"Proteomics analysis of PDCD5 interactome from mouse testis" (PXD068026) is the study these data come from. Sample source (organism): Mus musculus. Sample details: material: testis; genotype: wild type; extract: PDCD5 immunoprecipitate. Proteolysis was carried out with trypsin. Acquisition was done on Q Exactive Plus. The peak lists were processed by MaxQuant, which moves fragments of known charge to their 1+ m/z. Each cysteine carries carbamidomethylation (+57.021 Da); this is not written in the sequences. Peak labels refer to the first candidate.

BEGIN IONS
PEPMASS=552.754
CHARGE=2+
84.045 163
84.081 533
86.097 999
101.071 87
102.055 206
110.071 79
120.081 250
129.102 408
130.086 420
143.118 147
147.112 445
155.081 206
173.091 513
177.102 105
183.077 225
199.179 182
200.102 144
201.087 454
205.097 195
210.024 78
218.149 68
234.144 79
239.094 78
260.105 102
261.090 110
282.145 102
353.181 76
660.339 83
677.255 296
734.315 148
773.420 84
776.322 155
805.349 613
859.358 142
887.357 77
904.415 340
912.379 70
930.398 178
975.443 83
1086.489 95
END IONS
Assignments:
147.112 y1+ +K
218.149 y2+ +A
734.315 y6+
805.349 y7+ +A
904.415 y8+ +V
201.087 b2+ +EA
887.357 b8+
129.102 y1-H2O+
130.086 y1-NH3+
183.077 b2-H2O+
282.145 b3-H2O+
353.181 b4-H2O+
102.055 a1+
173.091 a2+
859.358 a8+
84.045 immonium E-H2O
84.081 immonium K-NH3
120.081 immonium F
Top candidate: EAVAMESFAK, carrying a sodium ion in place of a proton (+21.982 Da) at an undetermined site (0.90)